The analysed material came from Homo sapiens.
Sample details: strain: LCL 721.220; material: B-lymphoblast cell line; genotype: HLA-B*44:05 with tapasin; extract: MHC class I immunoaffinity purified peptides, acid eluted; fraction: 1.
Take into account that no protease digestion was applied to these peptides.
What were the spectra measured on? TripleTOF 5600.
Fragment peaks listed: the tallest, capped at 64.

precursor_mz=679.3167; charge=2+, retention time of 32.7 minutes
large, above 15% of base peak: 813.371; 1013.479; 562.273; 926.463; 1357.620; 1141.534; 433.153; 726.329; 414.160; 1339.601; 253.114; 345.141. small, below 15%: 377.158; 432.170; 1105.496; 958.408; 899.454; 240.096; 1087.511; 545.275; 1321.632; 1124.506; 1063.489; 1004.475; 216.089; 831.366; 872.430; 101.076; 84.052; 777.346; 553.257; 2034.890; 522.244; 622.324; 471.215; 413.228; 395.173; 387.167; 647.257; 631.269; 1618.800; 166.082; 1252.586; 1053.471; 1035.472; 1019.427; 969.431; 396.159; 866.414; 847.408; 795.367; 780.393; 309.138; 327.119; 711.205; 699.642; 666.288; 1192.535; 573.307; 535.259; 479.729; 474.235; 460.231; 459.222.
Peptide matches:
  SEQSLSSRETSF [0.99]
PTMs: none | Error: +2.3 ppm | Protein match: Anoctamin-5 (ANO5, Q75V66) | Location: 28-39 | Order not fixed by the main ion series: S1-E2, S7-E9
Fragment annotation: {"y7": 813.371, "y9": 1013.479, "y10-H2O^2": 562.273, "y8": 926.463, "parent": 1357.620, "y10": 1141.534, "y6": 726.329, "b4-H2O": 414.160, "y2": 253.114, "b3": 345.141, "b4": 432.170, "b10": 1105.496, "b10-H2O": 1087.511, "y10-NH3": 1124.506, "b9": 1004.475, "b10^2": 553.257, "y1": 166.082, "y11-H2O": 1252.586, "y7-H2O": 795.367, "b11": 1192.535}